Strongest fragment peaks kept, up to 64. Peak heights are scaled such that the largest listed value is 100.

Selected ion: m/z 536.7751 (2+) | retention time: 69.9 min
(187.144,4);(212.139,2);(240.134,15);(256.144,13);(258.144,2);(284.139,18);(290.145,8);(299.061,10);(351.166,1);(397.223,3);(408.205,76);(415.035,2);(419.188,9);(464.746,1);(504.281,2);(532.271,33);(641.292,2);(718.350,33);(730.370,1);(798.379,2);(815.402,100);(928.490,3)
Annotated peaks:
y6	815.402
y6 2+	408.205
y4	532.271
y5	718.350
internal-PW	284.139
b2-H2O	240.134
internal-PW-CO	256.144
y3	419.188
y2	290.145
internal-IPW	397.223
y7	928.490
internal-PWLED	641.292
y6-NH3	798.379
b2	258.144
y7 2+	464.746
y5-NH3 2+	351.166
Top hit: [+43.0058]-TIPWLEDR
Estimated confidence: very high
Formula: C48H73N13O15; Share of listed intensity explained: 94%; Protein: Alpha-actinin-4 (ACTN4, O43707); Observed mass: 1071.536 Da; Residues the ladder does not order: D7-R8

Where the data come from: The origin of the sample is Homo sapiens. The sample: strain: BT-474; material: cultured breast cancer cells; extract: full proteome, hydrophilic strong anion exchange fractionation; fraction: 14. Peptides were produced with trypsin as the protease. Precursor fragmentation: HCD.